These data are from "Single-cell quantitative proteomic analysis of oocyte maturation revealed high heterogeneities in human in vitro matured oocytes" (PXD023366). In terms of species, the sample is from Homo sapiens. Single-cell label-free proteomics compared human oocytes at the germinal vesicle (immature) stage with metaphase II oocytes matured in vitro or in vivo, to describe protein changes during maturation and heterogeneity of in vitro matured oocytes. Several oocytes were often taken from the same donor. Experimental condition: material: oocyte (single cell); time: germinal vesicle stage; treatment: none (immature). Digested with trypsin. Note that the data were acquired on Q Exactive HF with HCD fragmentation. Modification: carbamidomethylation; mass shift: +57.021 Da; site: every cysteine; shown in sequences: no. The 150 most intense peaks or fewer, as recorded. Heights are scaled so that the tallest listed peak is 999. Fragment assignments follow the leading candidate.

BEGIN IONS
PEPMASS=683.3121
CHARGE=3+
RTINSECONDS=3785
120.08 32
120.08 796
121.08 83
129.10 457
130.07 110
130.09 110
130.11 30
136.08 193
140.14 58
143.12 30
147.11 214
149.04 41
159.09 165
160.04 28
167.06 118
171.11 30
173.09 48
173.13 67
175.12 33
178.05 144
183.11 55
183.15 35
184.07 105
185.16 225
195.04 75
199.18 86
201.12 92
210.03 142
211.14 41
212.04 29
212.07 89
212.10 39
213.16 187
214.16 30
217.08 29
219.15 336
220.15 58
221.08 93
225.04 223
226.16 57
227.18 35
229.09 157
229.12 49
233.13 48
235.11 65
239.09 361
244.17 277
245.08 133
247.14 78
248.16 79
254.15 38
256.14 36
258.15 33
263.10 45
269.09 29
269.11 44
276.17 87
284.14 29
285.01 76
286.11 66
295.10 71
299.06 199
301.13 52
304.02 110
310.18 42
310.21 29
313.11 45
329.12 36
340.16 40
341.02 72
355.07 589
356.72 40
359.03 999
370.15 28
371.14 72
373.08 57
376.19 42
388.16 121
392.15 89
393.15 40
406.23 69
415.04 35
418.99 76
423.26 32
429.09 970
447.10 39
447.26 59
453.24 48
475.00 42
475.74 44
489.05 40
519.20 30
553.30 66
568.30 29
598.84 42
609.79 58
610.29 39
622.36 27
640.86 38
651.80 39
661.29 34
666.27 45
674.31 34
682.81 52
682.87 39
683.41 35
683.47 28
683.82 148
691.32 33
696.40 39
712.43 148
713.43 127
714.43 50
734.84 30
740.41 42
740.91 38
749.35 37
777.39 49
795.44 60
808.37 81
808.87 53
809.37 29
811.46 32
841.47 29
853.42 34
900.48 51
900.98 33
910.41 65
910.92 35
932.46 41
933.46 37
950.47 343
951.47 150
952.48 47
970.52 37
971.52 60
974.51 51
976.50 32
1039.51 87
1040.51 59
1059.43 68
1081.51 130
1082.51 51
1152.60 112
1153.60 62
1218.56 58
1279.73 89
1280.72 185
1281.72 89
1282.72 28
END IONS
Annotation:
* 120.08 = imm F
* 121.08 = imm F 13C
* 129.10 = y1-18
* 130.09 = y1-17
* 130.11 = y1-18 13C
* 136.08 = imm Y
* 147.11 = y1
* 159.09 = imm W
* 212.07 = b2-17
* 229.09 = b2
* 248.16 = y2
* 269.09 = b3-17
* 286.11 = b3
* 370.15 = int(SYH-18)
* 388.16 = int(SYH)
* 406.23 = y4
* 475.74 = y8^2
* 519.20 = int(SYHM)
* 553.30 = y5
* 609.79 = y10^2
* 610.29 = y10^2 13C
* 691.32 = y11^2
* 734.84 = y12^2
* 808.37 = y13^2
* 808.87 = y13^2 13C
* 809.37 = y13^2 13C2
* 853.42 = y7
* 910.41 = y15^2
* 910.92 = y15^2 13C
* 932.46 = y8-18
* 933.46 = y8-18 13C
* 950.47 = y8
* 951.47 = y8 13C
* 952.48 = y8 13C2
* 1081.51 = y9
* 1082.51 = y9 13C
* 1218.56 = y10
First choice: NNGFFSYHMPNWFGTTK - high
Theoretical neutral mass: 2046.9047 Da | Precursor error: +4.8 ppm | Share of listed intensity explained: 29% | Backbone bonds with an ion: 13 of 16 | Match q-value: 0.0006 | Protein: Cochlin (COCH, O43405) | Location: 325-341 | Neutral mass: 2046.914 Da